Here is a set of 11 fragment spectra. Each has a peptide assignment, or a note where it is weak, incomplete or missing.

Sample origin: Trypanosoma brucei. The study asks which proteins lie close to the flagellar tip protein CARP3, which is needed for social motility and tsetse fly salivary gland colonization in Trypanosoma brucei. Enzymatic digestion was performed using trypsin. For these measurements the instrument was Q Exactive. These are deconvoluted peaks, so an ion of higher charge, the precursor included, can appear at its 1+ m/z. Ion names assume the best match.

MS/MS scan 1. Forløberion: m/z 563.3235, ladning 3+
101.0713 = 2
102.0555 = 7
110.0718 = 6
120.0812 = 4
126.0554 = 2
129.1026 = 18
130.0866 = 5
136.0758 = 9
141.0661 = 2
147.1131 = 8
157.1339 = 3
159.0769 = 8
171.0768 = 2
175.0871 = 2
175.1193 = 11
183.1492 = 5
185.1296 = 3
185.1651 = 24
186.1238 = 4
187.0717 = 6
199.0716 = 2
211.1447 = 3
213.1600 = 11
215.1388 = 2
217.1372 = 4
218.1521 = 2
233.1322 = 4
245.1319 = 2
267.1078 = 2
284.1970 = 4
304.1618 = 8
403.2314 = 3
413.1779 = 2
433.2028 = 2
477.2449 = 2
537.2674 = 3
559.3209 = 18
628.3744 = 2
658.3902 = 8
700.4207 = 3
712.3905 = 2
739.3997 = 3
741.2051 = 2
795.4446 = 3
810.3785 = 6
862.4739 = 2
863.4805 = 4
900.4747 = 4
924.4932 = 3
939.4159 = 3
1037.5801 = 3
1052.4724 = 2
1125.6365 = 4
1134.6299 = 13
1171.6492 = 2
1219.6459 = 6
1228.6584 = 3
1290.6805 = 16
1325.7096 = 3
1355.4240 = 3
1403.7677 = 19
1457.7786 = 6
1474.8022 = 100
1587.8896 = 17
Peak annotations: 175.1193 y1, 304.1618 y2, 433.2028 y3, 900.4747 y7, 1219.6459 y9, 1290.6805 y10, 1403.7677 y11, 1474.8022 y12, 1587.8896 y13, 213.1600 b2, 284.1970 b3, 1457.7786 y12-17, 185.1651 a2, 157.1339 internal-IA-28, 183.1492 internal-PL-28, 185.1296 internal-IA, 211.1447 internal-PL, 102.0555 imm. E, 136.0758 imm. Y
Sequence: VIALAYRPLKEEER picked at isotope +1
Assignment confidence: 99%
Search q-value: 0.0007 | Source protein: Cation-transporting ATPase, putative (Tb08.12O16.210, Q57YG5) | Protein positions: 665-678

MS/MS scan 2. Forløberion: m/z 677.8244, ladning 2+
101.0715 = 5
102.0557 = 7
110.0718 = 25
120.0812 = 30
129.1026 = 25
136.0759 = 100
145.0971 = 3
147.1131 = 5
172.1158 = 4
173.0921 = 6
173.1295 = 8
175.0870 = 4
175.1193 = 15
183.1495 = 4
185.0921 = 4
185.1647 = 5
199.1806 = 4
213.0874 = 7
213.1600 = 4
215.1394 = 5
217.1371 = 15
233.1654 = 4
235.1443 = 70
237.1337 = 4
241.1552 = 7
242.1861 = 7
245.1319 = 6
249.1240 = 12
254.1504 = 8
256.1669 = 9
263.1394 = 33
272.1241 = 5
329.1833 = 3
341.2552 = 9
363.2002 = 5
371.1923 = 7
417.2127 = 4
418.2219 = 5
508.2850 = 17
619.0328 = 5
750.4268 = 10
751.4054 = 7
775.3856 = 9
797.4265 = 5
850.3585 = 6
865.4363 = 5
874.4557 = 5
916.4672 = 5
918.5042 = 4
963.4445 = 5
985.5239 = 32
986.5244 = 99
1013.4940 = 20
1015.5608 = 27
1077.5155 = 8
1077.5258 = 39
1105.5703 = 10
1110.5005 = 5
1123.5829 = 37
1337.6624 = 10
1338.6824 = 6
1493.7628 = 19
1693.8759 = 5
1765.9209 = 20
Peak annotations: 175.1193 y1, 363.2002 y3, 865.4363 y7, 1077.5258 y9, 916.4672 y8-64, 963.4445 y8-17, 249.1240 a2, 102.0557 imm. E, 120.0812 imm. F
Sequence: FEPDEM[Oxidation]LLSTR picked at isotope +1
Assignment confidence: 45%

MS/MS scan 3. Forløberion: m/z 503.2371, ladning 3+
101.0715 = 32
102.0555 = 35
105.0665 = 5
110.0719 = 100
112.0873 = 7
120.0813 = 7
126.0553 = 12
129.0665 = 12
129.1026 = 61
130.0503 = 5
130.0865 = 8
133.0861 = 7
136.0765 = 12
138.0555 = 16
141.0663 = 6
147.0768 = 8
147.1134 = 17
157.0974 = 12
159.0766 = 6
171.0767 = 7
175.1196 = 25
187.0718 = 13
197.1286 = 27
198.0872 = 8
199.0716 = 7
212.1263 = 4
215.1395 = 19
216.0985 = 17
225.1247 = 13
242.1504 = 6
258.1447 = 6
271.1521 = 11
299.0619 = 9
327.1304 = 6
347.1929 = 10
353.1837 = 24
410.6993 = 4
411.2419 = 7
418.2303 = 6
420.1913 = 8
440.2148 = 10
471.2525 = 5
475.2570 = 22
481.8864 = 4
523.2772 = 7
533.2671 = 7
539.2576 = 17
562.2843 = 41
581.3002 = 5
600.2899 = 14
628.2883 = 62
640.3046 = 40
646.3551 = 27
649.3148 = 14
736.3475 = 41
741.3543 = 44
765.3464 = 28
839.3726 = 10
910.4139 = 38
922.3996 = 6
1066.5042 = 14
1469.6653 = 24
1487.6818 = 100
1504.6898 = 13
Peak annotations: 175.1196 y1, 539.2576 y4, 640.3046 y5, 741.3543 y6, 271.1521 b2, 628.2883 b5, 765.3464 b6, 600.2899 a5, 102.0555 imm. E, 110.0719 imm. H, 112.0873 imm. R-17, 136.0765 imm. Y
Sequence: RNPMEHTTYSNR picked at isotope +2
Assignment confidence: 98%
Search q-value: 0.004 | Source protein: Stress-induced protein sti1, putative (Tb05.26K5.210, Q57ZX0) | Protein positions: 391-402
Likely interfering peptide: ELQSQGESSSGAAEK (3+, m/z 503.23): 147.1134 y1, 347.1929 y3, 418.2303 y4, 562.2843 y6, 649.3148 y7, 736.3475 y8

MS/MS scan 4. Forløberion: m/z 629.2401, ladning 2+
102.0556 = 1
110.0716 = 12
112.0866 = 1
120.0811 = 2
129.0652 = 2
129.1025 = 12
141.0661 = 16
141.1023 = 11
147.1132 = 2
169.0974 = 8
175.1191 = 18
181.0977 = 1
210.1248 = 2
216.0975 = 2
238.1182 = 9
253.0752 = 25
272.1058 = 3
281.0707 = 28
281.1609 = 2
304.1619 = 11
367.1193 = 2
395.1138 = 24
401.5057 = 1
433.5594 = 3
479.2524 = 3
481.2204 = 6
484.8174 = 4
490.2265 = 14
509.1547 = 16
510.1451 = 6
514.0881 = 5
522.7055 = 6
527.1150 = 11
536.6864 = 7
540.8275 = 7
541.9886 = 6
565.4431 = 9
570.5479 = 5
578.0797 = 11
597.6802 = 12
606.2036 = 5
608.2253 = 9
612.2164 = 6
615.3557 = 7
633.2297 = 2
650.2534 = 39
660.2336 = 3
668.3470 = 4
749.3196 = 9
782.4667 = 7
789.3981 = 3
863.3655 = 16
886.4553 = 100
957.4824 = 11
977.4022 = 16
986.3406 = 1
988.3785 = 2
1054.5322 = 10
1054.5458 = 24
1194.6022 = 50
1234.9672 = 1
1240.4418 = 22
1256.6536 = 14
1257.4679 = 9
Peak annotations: 175.1191 y1, 304.1619 y2, 490.2265 y4, 650.2534 y5, 749.3196 y6, 863.3655 y7, 281.0707 b2, 395.1138 b3, 509.1547 b4, 608.2253 b5, 633.2297 y5-17, 253.0752 a2, 367.1193 a3, 1257.4679 p, 102.0556 imm. E, 110.0716 imm. H, 112.0866 imm. R-17
Sequence: C[Pyro-carbamidomethyl]HNNVC[Carbamidomethyl]GEER
Assignment confidence: 75%

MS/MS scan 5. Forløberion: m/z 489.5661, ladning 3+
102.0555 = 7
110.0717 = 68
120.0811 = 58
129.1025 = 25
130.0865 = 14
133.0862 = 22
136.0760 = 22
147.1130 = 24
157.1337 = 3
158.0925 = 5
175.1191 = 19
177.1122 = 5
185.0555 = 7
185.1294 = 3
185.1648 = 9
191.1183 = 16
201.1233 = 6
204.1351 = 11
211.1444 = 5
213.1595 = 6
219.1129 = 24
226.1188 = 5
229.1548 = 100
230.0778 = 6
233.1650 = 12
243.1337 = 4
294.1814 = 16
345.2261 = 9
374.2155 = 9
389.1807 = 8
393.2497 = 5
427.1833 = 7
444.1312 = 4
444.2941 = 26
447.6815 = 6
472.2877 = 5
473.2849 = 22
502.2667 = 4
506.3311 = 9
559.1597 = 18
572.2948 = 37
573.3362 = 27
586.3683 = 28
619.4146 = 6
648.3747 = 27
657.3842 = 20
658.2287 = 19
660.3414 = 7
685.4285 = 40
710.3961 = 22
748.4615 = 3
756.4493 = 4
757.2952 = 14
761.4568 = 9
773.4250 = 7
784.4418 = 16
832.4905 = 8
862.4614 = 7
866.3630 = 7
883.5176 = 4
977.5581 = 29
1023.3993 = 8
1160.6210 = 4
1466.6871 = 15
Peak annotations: 175.1191 y1, 345.2261 y3, 444.2941 y4, 573.3362 y5, 710.3961 y6, 1160.6210 y10, 444.1312 b3, 559.1597 b4, 658.2287 b5, 757.2952 b6, 447.6815 b7(2+), 1023.3993 b8, 158.0925 y1-17, 572.2948 y10-17(2+), 1466.6871 p, 102.0555 imm. E, 110.0717 imm. H, 136.0760 imm. Y
Sequence: C[Pyro-carbamidomethyl]YHDVVHEVLGR
Assignment confidence: 75%

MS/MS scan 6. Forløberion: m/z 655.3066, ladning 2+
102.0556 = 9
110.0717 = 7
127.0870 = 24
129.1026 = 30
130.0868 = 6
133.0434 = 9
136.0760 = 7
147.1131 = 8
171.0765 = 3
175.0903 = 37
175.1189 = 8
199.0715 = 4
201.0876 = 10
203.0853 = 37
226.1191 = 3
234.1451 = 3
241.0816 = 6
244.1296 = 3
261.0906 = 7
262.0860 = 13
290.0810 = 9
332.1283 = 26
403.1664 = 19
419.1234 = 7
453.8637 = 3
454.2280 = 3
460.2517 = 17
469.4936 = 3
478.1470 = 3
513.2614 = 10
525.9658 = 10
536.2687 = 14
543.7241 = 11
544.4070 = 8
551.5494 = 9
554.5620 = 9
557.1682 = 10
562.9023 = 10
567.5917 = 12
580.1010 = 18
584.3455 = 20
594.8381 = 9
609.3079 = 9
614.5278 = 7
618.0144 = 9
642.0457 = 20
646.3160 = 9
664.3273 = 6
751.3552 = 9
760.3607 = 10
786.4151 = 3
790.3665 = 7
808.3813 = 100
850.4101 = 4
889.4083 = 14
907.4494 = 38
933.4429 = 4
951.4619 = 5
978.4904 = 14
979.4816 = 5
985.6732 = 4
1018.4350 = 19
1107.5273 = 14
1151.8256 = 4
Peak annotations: 147.1131 y1, 234.1451 y2, 536.2687 y6, 664.3273 y7, 751.3552 y8, 808.3813 y9, 907.4494 y10, 454.2280 y10(2+), 978.4904 y11, 1107.5273 y12, 203.0853 b2, 332.1283 b3, 403.1664 b4, 129.1026 y1-18, 130.0868 y1-17, 646.3160 y7-18, 790.3665 y9-18, 175.0903 a2, 201.0876 internal-EA, 226.1191 internal-VGS-18, 244.1296 internal-VGS, 261.0906 internal-ME, 102.0556 imm. E
Sequence: AMEAVGSQGGSTSK
Assignment confidence: 99%
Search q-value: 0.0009 | Source protein: Peptidyl-prolyl cis-trans isomerase (Tb11.03.0250, Q387G2) | Protein positions: 154-167

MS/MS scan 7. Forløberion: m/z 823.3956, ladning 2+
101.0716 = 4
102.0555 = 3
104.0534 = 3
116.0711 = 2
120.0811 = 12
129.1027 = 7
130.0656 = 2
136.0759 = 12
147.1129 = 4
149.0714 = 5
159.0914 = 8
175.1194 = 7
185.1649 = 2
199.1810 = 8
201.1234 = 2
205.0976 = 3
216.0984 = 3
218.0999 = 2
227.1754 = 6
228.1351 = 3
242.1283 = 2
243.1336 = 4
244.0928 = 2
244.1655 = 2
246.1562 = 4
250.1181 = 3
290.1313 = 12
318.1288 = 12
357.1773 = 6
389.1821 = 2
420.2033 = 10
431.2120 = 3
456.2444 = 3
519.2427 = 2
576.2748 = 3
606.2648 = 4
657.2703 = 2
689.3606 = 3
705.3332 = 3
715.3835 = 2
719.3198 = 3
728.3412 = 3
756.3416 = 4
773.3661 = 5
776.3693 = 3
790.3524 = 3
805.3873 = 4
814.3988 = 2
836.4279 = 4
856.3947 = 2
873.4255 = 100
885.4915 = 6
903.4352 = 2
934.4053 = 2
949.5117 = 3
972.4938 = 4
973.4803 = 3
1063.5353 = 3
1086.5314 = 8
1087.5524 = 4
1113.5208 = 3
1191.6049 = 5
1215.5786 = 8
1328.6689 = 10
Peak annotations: 175.1194 y1, 420.2033 y3, 606.2648 y5, 705.3332 y6, 776.3693 y7, 873.4255 y8, 972.4938 y9, 1086.5314 y10, 1215.5786 y11, 1328.6689 y12, 318.1288 b2, 431.2120 b3, 773.3661 b6, 856.3947 y8-17, 657.2703 b5-17, 756.3416 b6-17, 290.1313 a2, 814.3988 p-18(2+), 216.0984 internal-EN-28, 243.1336 internal-LE, 244.0928 internal-EN, 357.1773 internal-LEN, 456.2444 internal-LENV, 102.0555 imm. E, 104.0534 imm. M, 159.0914 imm. W
Sequence: WMLENVPAVADAC[Propionamide]R
Assignment confidence: 70%

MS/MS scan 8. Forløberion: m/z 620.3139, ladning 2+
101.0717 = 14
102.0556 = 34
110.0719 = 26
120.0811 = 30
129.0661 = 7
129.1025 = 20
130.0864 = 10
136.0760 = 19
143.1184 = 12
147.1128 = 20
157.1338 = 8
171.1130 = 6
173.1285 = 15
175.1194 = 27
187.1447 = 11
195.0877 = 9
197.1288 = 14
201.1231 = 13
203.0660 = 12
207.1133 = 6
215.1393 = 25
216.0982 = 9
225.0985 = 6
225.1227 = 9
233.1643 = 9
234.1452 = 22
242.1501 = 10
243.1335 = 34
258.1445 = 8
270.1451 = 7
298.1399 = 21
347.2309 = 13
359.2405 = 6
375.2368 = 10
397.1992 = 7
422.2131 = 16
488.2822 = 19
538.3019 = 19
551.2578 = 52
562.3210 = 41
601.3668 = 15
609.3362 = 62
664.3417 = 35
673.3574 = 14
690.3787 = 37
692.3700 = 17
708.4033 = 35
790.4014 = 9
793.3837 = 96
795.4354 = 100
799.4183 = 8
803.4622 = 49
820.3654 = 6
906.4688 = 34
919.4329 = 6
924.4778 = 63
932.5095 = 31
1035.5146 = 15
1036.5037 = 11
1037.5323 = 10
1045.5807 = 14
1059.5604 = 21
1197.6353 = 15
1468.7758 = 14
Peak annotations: 175.1194 y1, 375.2368 y3, 538.3019 y4, 609.3362 y5, 708.4033 y6, 795.4354 y7, 924.4778 y8, 203.0660 b2, 906.4688 y8-18, 298.1399 b3-18, 258.1445 internal-SVA, 102.0556 imm. E, 136.0760 imm. Y
Sequence: N[Deamidated]SLESVAYSLR
Assignment confidence: 98%
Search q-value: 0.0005 | Source protein: Glucose-regulated protein 78, putative (Tb11.02.5450, Q384Q5) | Protein positions: 566-576

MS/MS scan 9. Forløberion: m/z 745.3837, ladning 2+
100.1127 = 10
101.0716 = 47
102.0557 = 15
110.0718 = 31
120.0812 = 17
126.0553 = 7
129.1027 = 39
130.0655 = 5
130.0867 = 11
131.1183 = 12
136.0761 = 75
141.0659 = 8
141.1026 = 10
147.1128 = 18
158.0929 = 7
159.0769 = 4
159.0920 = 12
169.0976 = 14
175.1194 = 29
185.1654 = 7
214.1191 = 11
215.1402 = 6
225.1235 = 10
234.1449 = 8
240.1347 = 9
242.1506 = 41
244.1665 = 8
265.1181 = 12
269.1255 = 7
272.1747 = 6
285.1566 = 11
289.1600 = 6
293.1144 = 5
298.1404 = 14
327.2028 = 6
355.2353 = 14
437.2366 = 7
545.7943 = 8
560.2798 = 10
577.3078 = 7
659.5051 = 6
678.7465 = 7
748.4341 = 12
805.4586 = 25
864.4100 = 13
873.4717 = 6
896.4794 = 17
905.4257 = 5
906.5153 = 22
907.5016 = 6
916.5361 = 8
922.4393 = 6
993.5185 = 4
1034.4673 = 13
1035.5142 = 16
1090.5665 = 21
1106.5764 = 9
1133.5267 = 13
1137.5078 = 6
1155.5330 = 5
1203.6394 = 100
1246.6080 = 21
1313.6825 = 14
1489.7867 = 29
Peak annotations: 147.1128 y1, 234.1449 y2, 905.4257 y8, 1034.4673 y9, 1133.5267 y10, 1246.6080 y11, 242.1506 b2, 355.2353 b3, 129.1027 y1-18, 130.0867 y1-17, 225.1235 b2-17, 101.0716 imm. Q, 102.0557 imm. E
Sequence: LQLVENEEEGLSK picked at isotope +2
Assignment confidence: 99%
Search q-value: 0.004 | Source protein: Structural maintenance of chromosomes protein (Tb10.406.0600, Q389U3) | Protein positions: 736-748

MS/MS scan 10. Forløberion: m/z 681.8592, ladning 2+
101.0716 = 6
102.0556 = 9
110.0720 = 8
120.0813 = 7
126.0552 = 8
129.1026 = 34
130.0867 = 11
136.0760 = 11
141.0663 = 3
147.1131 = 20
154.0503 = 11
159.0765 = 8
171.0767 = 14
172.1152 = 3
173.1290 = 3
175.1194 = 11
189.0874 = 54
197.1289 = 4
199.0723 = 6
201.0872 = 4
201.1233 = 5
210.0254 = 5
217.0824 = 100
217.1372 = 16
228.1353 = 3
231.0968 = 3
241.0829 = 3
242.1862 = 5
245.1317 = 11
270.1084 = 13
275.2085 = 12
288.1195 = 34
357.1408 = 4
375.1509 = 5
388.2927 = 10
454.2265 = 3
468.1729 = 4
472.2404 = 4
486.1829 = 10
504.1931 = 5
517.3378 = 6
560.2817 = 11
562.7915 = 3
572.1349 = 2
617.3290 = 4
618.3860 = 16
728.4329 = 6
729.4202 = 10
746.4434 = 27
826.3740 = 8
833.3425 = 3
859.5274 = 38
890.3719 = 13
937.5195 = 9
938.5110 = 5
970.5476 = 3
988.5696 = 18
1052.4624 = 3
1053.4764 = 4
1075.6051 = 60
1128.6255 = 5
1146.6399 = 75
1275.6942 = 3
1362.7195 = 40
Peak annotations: 147.1131 y1, 275.2085 y2, 388.2927 y3, 517.3378 y4, 618.3860 y5, 746.4434 y6, 859.5274 y7, 988.5696 y8, 1075.6051 y9, 1146.6399 y10, 217.0824 b2, 288.1195 b3, 375.1509 b4, 504.1931 b5, 129.1026 y1-18, 130.0867 y1-17, 728.4329 y6-18, 729.4202 y6-17, 1128.6255 y10-18, 199.0723 b2-18, 270.1084 b3-18, 357.1408 b4-18, 486.1829 b5-18, 189.0874 a2, 1362.7195 p, 141.0663 internal-AS-18, 159.0765 internal-AS, 201.0872 internal-EA, 231.0968 internal-TE, 242.1862 internal-LK, 472.2404 internal-EIQT, 101.0716 imm. Q, 102.0556 imm. E
Sequence: SEASEIQTELKK
Assignment confidence: 99%
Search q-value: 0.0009 | Source protein: Variant surface glycoprotein MITAT 1.2 (P26332) | Protein positions: 314-325

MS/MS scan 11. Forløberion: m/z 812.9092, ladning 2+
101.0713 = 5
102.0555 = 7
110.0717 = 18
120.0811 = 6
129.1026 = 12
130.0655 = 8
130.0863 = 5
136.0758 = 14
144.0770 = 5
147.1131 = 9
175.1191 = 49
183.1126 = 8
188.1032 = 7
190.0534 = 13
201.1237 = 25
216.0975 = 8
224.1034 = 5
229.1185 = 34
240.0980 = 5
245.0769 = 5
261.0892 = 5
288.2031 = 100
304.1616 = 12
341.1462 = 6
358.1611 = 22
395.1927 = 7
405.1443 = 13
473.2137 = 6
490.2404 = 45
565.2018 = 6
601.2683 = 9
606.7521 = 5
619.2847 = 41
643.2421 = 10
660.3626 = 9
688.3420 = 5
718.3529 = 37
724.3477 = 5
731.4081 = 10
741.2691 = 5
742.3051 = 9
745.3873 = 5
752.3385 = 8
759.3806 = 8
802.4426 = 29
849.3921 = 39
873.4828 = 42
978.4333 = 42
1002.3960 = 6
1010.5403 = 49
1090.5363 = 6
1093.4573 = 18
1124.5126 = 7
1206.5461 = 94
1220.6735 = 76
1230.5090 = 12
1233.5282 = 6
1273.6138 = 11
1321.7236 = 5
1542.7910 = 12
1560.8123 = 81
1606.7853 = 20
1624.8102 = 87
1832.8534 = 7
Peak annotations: 175.1191 y1, 288.2031 y2, 731.4081 y7, 802.4426 y8, 873.4828 y9, 490.2404 b5, 752.3385 b7, 1124.5126 b11, 724.3477 a7, 1624.8102 p, 102.0555 imm. E, 110.0717 imm. H, 120.0811 imm. F
Sequence: TPGHPDFAAETAAALR
Assignment confidence: 70%